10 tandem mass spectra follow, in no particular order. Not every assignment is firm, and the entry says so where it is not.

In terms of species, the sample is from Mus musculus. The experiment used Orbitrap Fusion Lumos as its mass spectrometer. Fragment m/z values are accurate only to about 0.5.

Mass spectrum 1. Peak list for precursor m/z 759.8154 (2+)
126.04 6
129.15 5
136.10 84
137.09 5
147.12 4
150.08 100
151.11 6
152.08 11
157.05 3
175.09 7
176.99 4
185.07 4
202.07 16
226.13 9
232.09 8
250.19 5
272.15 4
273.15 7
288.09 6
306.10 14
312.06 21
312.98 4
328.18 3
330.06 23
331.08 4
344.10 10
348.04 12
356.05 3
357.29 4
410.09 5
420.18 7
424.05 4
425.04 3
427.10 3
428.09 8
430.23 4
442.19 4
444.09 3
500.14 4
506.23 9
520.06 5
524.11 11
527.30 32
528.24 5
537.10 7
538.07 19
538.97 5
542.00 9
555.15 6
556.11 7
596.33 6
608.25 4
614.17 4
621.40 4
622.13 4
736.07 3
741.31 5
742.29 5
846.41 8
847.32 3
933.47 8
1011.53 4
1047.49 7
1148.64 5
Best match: SNATNS[+79.9663]SYSPPTGR
Confidence: doubtful, 35%
Alternatives: SNATNSSYS[+79.9663]PPTGR - doubtful, 30%; SNATNSS[+79.9663]YSPPTGR - doubtful, 30%
Protein match: Rho guanine nucleotide exchange factor TIAM1 (Tiam1, Q60610)
Ion assignments (best match):
136.10: imm(Y)
157.05: y1-H2O
175.09: y1
185.07: b2-NH3
202.07: b2
232.09: y2
273.15: b3
356.05: b4-H2O
430.23: y4
524.11: y10-H3PO4^2
527.30: y5
528.24: y5 13C
596.33: y6-H2O
614.17: y6
742.29: b7
846.41: y8-H2O
933.47: y9-H3PO4
1047.49: y10-H3PO4
1148.64: y11-H3PO4

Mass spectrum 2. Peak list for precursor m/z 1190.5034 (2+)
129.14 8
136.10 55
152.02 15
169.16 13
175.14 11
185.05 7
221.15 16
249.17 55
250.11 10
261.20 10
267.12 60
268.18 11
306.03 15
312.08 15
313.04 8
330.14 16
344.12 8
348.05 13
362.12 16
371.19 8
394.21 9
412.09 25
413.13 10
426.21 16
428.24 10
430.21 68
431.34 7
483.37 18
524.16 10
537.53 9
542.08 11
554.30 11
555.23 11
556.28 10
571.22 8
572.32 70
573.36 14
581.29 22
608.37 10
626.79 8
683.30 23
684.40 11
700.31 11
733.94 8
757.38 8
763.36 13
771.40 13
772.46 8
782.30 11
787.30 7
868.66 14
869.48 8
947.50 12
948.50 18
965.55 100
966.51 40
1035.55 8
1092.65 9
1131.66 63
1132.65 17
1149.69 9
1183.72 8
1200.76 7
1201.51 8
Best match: EHYPVSSPSS[+79.9663]PS[+79.9663]PPAQPGGVSR
Confidence: doubtful, 30%
Alternatives: EHYPVS[+79.9663]SPSS[+79.9663]PSPPAQPGGVSR - doubtful, 10%; EHYPVSS[+79.9663]PSS[+79.9663]PSPPAQPGGVSR - doubtful, 10%; EHYPVS[+79.9663]SPSSPS[+79.9663]PPAQPGGVSR - doubtful, 10%
Ion assignments (best match):
136.10: imm(Y)
175.14: y1
249.17: b2-H2O
267.12: b2
344.12: y3-NH3
412.09: b3-H2O
430.21: b3
431.34: b3 13C
554.30: y6-H2O
572.32: y6
573.36: y6 13C
608.37: b5-H2O
700.31: y7
771.40: y8
947.50: y10-H2O
948.50: y10-NH3
965.55: y10
966.51: y10 13C
1131.66: y12-H3PO4

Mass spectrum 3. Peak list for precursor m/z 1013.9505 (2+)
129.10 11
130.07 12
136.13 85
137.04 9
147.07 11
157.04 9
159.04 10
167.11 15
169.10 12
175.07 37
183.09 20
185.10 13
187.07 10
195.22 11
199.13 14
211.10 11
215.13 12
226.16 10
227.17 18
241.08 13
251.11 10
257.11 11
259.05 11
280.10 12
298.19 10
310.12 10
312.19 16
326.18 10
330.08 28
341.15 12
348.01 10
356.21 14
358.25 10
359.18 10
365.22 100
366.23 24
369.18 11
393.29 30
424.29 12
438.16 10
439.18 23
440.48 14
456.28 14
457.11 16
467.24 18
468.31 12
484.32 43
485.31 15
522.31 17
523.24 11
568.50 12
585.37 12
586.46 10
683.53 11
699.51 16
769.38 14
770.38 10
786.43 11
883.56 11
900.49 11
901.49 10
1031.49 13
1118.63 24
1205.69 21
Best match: no peptide assigned

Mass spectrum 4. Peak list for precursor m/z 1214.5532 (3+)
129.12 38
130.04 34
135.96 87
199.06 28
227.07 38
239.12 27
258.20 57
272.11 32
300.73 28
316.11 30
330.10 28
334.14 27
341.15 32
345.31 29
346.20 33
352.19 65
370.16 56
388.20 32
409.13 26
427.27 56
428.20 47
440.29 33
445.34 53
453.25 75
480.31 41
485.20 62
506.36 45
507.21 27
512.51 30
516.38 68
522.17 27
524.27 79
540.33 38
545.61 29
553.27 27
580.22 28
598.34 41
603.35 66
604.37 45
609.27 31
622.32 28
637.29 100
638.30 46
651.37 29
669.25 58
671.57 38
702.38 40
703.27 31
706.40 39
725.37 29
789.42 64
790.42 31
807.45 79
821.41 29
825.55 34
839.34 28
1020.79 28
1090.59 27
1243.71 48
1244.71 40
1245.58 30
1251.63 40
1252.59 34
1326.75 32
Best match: unknown

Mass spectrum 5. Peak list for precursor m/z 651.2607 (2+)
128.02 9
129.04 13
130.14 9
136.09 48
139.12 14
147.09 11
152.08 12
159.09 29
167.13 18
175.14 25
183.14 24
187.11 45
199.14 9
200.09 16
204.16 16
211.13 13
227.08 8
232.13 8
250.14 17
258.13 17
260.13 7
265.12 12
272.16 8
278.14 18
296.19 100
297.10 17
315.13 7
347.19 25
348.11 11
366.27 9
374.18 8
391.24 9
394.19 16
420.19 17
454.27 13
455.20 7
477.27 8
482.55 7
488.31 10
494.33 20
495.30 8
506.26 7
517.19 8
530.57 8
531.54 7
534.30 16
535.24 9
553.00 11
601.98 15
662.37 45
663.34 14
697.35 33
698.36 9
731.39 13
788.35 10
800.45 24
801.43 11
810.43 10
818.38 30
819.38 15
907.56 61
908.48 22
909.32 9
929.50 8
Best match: DAAQSS[+79.9663]PAFGDR
Confidence: fairly confident, 90%
Alternatives: DAAQS[+79.9663]SPAFGDR - doubtful, 10%
Explained intensity: 28%; Protein match: Delta-aminolevulinic acid dehydratase (Alad, P10518)
Ion assignments (best match):
159.09: a2
175.14: y1
187.11: b2
258.13: b3
272.16: y2-H2O
347.19: y3
477.27: y4-NH3
494.33: y4
495.30: y4 13C
662.37: y6
663.34: y6 13C
731.39: y7-H3PO4
818.38: y8-H3PO4
819.38: y8-H3PO4 13C

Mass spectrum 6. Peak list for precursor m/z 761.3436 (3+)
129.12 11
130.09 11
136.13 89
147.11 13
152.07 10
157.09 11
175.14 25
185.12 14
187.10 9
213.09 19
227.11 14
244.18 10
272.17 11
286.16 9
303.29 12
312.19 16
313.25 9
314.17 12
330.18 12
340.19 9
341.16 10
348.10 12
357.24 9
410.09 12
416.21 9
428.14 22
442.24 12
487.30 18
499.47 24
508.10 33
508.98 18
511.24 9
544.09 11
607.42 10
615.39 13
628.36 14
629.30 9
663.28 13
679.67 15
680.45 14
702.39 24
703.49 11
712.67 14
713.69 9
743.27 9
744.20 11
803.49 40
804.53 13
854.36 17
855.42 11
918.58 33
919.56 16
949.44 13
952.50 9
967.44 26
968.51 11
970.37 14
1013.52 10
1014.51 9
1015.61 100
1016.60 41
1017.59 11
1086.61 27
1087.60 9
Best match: GTDS[+79.9663]TSDPELIAPDTSQALQR
Confidence: doubtful, 35%
Alternatives: GTDST[+79.9663]SDPELIAPDTSQALQR - doubtful, 20%; GT[+79.9663]DSTSDPELIAPDTSQALQR - doubtful, 20%; GTDSTS[+79.9663]DPELIAPDTSQALQR - doubtful, 20%
Protein match: NAC-alpha domain-containing protein 1 (Nacad, Q5SWP3)
Ion assignments (best match):
175.14: y1
244.18: y4^2
286.16: y2-NH3
303.29: y2
416.21: y3
487.30: y4
544.09: y10^2
615.39: y5
702.39: y6
703.49: y6 13C
743.27: b8-H3PO4
744.20: b7
803.49: y7
804.53: y7 13C
918.58: y8
919.56: y8 13C
970.37: b9
1013.52: y19-H3PO4^2
1015.61: y9
1016.60: y9 13C
1086.61: y10
1087.60: y10 13C

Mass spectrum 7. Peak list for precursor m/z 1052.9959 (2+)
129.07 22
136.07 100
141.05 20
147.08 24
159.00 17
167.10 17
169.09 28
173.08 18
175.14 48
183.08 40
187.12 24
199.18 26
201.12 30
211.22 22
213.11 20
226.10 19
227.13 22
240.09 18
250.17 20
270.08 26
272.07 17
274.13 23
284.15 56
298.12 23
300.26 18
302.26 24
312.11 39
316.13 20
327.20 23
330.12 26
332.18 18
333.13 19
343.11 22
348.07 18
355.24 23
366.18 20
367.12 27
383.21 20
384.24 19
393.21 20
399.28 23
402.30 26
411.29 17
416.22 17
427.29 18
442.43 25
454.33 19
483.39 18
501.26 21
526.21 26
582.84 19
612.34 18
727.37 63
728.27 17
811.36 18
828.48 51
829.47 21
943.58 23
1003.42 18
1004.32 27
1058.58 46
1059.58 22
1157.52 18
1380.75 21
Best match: AETAPLPTS[+79.9663]VDDTPEVLNR
Confidence: tentative, 50%
Alternatives: AETAPLPT[+79.9663]SVDDTPEVLNR - tentative, 40%; AET[+79.9663]APLPTSVDDTPEVLNR - doubtful, 5%
Protein match: Phosphatidate cytidylyltransferase 2 (Cds2, Q99L43)
Ion assignments (best match):
173.08: a2
175.14: y1
183.08: b2-H2O
201.12: b2
274.13: a3
284.15: b3-H2O
302.26: b3
355.24: b4-H2O
402.30: y3
483.39: y4-H2O
501.26: y4
612.34: y5-H2O
727.37: y6
728.27: y6 13C
828.48: y7
829.47: y7 13C
943.58: y8
1004.32: parent-H3PO4^2
1058.58: y9
1059.58: y9 13C
1157.52: y10

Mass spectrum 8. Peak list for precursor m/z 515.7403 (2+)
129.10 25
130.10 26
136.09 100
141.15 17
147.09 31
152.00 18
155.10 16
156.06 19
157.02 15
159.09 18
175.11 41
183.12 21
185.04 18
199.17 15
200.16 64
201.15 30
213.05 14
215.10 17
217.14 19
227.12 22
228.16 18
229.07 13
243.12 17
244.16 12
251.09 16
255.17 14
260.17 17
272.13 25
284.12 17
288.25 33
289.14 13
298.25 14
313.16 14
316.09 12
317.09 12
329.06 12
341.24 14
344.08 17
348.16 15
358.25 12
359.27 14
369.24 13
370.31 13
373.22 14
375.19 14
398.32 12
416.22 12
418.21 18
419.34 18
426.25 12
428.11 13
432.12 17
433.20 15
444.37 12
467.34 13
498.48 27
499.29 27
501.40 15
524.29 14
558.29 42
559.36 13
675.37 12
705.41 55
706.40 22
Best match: NLFGS[+79.9663]GSLR
Confidence: fairly confident, 90%
Alternatives: NLFGSGS[+79.9663]LR - doubtful, 10%
Explained intensity: 24%; Protein match: Kinesin-like protein KIF1A (Kif1a, P33173)
Ion assignments (best match):
175.11: y1
200.16: a2
288.25: y2
358.25: b3-NH3 or y3-NH3
375.19: b3 or y3
432.12: b4 or y4
501.40: y5-H3PO4 or b5-H3PO4
558.29: y6-H3PO4 or b6-H3PO4
705.41: y7-H3PO4
706.40: y7-H3PO4 13C

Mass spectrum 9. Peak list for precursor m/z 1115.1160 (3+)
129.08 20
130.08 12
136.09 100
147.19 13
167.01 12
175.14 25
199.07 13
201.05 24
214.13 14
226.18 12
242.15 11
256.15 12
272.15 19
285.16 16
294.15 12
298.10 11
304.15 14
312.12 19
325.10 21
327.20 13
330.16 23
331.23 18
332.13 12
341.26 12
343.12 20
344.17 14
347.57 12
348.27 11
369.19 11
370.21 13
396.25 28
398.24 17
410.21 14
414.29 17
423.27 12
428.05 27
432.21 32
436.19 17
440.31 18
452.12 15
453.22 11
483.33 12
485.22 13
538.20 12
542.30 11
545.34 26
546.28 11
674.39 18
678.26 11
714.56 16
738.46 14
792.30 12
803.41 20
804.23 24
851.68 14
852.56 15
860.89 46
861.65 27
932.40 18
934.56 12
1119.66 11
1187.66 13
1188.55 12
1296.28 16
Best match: no peptide assigned

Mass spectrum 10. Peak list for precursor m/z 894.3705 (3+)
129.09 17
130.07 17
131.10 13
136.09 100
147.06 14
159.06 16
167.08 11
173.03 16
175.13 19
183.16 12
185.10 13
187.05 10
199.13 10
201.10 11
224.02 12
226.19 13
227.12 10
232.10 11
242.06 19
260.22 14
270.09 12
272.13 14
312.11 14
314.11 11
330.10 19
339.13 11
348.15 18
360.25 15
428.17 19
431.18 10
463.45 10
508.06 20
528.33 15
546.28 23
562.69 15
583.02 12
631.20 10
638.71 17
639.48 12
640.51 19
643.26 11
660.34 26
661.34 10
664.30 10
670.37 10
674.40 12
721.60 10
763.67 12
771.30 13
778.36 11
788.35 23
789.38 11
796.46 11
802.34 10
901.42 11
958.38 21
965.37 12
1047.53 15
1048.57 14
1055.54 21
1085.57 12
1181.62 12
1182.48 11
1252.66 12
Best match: none found